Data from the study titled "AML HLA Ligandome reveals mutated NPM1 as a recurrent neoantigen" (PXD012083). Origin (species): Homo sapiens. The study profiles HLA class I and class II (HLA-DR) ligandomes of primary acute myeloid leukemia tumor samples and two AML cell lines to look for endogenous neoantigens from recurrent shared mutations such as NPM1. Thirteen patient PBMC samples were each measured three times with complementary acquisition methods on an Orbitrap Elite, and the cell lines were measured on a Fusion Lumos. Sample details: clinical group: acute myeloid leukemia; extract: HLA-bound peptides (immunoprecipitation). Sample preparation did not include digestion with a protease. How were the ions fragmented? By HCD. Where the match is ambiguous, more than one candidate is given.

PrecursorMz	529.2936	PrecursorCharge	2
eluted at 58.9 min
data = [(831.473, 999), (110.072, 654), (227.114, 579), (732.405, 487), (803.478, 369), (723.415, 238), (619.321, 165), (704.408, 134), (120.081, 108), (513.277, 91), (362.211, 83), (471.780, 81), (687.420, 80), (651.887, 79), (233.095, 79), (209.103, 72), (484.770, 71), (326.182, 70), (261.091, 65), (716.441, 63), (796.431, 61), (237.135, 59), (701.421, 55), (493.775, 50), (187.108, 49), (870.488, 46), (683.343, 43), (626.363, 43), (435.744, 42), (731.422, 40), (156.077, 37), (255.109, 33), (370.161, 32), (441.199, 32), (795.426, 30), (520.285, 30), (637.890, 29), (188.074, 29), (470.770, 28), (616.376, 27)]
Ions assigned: 110.072 imm(H) | 209.103 y_2-H2O | 227.114 y_2 | 237.135 internal-VH | 255.109 b_2-NH3 | 326.182 y_3 | 471.780 y_8++ | 484.770 b_8++ | 520.285 p-H2O++ | 619.321 b_5 | 704.408 a_6 | 732.405 b_6 | 803.478 a_7 | 831.473 b_7
Call: DRYLAIVHA
Confidence: 99%
Mods: none | Calculated mass: 1056.5716 Da | Mass error: +1.0 ppm | Share of listed intensity explained: 71% | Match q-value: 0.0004 | Residues whose order the peaks leave open: R2-A5